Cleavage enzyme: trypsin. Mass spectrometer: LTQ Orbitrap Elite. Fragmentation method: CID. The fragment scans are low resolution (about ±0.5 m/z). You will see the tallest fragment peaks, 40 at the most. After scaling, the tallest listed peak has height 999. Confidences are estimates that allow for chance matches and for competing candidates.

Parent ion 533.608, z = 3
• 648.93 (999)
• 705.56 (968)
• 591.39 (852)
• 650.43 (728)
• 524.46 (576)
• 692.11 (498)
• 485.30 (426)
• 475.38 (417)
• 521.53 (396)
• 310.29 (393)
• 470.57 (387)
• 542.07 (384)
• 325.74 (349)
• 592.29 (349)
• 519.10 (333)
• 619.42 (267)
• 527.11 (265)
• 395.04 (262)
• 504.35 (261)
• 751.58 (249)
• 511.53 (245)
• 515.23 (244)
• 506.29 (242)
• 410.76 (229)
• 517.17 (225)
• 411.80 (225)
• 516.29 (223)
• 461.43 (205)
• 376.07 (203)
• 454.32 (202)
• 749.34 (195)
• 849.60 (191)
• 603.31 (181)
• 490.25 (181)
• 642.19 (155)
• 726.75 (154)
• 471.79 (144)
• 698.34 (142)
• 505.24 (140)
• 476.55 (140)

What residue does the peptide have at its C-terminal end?
K (lysine).

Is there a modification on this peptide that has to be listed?
Yes, this peptide carries cyclisation to pyroglutamate on the N-terminus.

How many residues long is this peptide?
It contains 14 residues.

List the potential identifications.
(-17.03)-QQHEWGVTPHLVGK
Estimated confidence: confident
Other candidates: -

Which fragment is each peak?
b11^2: 648.93
y6: 650.43
b13^3: 485.30
b8^2: 475.38
y6^2: 325.74
y7: 751.58
b4: 506.29
y9^2 or y12^3: 454.32
b6: 749.34
b12^2: 698.34

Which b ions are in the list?
b4, b6, b8, b11, b12 and b13.

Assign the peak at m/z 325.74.
Peak at m/z 325.74, assigned y6^2: the last 6 residues (PHLVGK), charge 2+.